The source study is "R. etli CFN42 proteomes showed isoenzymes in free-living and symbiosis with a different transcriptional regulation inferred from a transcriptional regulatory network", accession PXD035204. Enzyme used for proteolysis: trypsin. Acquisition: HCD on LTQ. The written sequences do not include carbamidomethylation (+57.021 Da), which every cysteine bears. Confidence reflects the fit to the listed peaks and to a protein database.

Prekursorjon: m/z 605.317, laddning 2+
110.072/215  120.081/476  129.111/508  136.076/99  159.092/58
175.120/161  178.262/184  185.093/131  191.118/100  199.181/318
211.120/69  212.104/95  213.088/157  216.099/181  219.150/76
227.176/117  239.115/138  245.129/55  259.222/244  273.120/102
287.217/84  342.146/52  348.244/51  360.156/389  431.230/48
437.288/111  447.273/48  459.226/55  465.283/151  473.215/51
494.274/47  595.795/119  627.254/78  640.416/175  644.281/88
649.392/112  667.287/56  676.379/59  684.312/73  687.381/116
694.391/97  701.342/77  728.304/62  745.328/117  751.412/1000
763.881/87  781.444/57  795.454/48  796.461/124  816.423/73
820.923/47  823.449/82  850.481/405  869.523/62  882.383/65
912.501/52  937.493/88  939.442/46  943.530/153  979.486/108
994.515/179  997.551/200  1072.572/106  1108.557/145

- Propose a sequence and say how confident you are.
  DPFVGSLTFAR 99%

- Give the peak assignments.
  120.08 -> imm F, 175.12 -> y1, 185.09 -> a2, 213.09 -> b2, 342.15 -> b3-H2O, 360.16 -> b3, 431.23 -> a4, 459.23 -> b4, 494.27 -> y4, 676.38 -> y6-H2O, 694.39 -> y6, 751.41 -> y7, 850.48 -> y8, 997.55 -> y9

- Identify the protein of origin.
  Elongation factor G (fusA, Q2K9L9), residues 324 to 334.